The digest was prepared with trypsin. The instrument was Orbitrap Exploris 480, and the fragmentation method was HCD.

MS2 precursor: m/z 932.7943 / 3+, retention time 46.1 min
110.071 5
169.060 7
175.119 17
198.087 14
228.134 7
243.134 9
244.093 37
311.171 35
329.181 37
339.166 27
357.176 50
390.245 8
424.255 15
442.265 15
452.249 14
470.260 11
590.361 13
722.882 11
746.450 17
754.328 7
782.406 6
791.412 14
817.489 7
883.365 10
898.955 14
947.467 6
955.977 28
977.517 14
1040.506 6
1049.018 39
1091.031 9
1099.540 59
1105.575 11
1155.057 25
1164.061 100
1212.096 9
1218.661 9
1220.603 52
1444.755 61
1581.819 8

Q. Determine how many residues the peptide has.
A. It contains 25 residues.

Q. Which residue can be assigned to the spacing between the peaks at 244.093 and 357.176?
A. The two peaks differ by 113.083; this matches leucine or isoleucine (L/I), residue mass 113.084.

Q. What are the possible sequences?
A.
1. EGGLIETWNSQHPELQC(+57.02)AGVTVSKR | very strong

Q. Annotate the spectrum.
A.
m/z 110.071: imm(H)
m/z 169.060: b2-H2O
m/z 175.119: y1
m/z 228.134: int(GGL)
m/z 243.134: int(IE)
m/z 244.093: b3
m/z 329.181: a4
m/z 339.166: b4-H2O
m/z 357.176: b4
m/z 390.245: y3
m/z 442.265: a5
m/z 452.249: b5-H2O
m/z 470.260: b5
m/z 590.361: y5
m/z 722.882: y13(2+)
m/z 746.450: y7
m/z 782.406: y14-H2O(2+)
m/z 791.412: y14(2+)
m/z 817.489: y8
m/z 898.955: y16(2+)
m/z 947.467: y17-NH3(2+)
m/z 955.977: y17(2+)
m/z 977.517: y9
m/z 1040.506: y18-NH3(2+)
m/z 1049.018: y18(2+)
m/z 1091.031: y19-NH3(2+)
m/z 1099.540: y19(2+)
m/z 1105.575: y10
m/z 1155.057: y20-H2O(2+)
m/z 1164.061: y20(2+)
m/z 1212.096: y21-NH3(2+)
m/z 1218.661: y11
m/z 1220.603: y21(2+)
m/z 1444.755: y13
m/z 1581.819: y14

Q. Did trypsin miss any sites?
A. Cleavage did not occur after K24; the total is 1.

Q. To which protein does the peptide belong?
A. Glycinin G5 (GY5, P04347, Glycine max), residues 50 to 74 (shared; other genes: 1).

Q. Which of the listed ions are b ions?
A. b3, b4 and b5.

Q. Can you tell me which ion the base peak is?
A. The identity of the m/z 1164.061 peak is y20(2+): the last 20 residues (ETWNSQHPELQCAGVTVSKR), charge 2+.